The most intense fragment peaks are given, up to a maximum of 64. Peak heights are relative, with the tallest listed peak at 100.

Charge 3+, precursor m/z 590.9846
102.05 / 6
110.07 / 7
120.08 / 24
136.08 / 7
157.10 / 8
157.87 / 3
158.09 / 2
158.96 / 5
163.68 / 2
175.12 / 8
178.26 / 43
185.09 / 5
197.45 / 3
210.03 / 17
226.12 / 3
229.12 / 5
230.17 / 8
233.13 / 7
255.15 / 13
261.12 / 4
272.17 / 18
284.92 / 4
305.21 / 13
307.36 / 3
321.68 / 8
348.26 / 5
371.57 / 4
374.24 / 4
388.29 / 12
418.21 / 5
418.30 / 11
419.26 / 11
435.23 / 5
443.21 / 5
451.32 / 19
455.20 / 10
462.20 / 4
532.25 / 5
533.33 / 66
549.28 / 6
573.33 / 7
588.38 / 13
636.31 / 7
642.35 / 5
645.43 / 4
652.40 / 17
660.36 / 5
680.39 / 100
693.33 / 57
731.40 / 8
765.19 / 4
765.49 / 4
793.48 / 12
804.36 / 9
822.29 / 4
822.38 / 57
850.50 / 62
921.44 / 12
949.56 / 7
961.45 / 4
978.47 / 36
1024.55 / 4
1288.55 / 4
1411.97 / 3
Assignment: (tmtpro)-LDFIGVEGSNYPR (confidence 99%)
Modified residues: a TMTpro tag on the N-terminus | Molecular formula: C74[13C]7H124N18[15N]2O24 | Precursor error: +2.6 ppm | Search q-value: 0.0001 | From protein: Ubiquitin-associated protein 2-like (Ubap2l, Q80X50) | Position in protein: 236-248 | Protein's organism: Mus musculus
Fragment assignments: 102.05 imm. E, 120.08 imm. F, 136.08 imm. Y, 157.10 internal-GV, 158.09 y1-NH3, 175.12 y1, 229.12 internal-VE, 233.13 internal-YP-CO, 255.15 y2-NH3, 261.12 internal-YP, 272.17 y2, 305.21 whole tag, 418.21 y3-NH3, 418.30 b1, 435.23 y3, 462.20 internal-SNYP, 532.25 y4-NH3, 533.33 b2, 549.28 y4, 636.31 y5, 652.40 a3, 680.39 b3, 693.33 y6, 765.49 a4, 793.48 b4, 804.36 y7-H2O, 822.38 y7, 850.50 b5, 921.44 y8, 949.56 b6, 978.47 y9

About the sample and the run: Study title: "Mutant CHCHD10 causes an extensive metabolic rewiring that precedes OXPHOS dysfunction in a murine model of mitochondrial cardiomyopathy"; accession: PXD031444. The origin of the sample is Mus musculus. Recorded for this sample: material: heart. Peptides were generated by digestion with trypsin. Instrument = Orbitrap Fusion Lumos; fragmentation = HCD.